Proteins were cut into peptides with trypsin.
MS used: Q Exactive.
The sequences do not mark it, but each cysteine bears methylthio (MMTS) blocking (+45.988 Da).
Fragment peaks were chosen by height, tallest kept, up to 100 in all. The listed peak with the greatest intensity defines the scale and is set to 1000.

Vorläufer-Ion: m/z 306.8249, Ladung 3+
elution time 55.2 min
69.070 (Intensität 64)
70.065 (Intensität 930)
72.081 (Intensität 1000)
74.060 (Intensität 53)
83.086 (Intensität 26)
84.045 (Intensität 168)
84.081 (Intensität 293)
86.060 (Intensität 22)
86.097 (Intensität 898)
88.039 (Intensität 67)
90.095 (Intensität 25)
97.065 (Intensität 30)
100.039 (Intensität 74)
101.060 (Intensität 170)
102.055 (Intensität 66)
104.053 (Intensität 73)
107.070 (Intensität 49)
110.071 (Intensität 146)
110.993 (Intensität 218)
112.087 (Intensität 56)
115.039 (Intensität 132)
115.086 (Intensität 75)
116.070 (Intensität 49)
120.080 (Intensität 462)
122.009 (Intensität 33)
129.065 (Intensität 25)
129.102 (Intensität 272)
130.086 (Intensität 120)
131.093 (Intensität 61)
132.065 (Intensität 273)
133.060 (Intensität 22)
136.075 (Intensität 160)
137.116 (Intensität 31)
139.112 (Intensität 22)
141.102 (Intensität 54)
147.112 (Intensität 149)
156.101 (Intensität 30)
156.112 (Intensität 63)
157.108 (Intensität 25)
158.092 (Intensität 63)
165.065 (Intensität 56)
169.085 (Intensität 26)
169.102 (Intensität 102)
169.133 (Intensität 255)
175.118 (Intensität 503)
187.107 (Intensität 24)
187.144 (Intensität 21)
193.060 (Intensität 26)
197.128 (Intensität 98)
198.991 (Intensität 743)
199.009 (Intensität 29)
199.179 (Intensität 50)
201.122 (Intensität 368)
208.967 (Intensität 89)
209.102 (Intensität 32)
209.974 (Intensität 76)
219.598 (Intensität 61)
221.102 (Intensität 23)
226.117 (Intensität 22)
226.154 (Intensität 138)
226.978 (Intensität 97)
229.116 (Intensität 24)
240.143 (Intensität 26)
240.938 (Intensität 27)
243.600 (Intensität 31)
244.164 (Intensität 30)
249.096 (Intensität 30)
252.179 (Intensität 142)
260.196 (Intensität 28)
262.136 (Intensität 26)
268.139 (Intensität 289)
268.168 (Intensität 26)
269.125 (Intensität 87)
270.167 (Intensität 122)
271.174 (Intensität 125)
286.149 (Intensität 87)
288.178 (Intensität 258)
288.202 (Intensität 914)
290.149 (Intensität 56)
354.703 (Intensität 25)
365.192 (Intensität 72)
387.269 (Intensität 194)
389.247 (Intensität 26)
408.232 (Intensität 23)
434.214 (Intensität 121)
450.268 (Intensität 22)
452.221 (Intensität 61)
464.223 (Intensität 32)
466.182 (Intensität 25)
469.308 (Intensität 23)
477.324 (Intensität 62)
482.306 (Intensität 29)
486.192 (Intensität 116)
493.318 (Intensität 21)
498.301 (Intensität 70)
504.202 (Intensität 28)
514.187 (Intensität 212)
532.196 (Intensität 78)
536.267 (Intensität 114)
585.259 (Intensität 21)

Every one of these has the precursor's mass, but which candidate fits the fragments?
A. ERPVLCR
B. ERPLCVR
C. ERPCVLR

Chosen: C (ERPCVLR). The matched b and y ions number 3 for A, 3 for B and 6 for C.

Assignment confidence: 90%
Ion assignments:
72.08: imm(V)
70.07: imm(P)
288.20: y2
86.10: imm(L/I)
175.12: y1
268.14: b2-H2O
514.19: b4-H2O
387.27: y3
84.05: imm(E-H2O)
271.17: y2-NH3
536.27: y4
269.13: b2-NH3
286.15: b2
532.20: b4
365.19: b3-H2O
102.06: a1
158.09: y1-NH3
112.09: imm(R-NH3)
504.20: a4
157.11: y1-H2O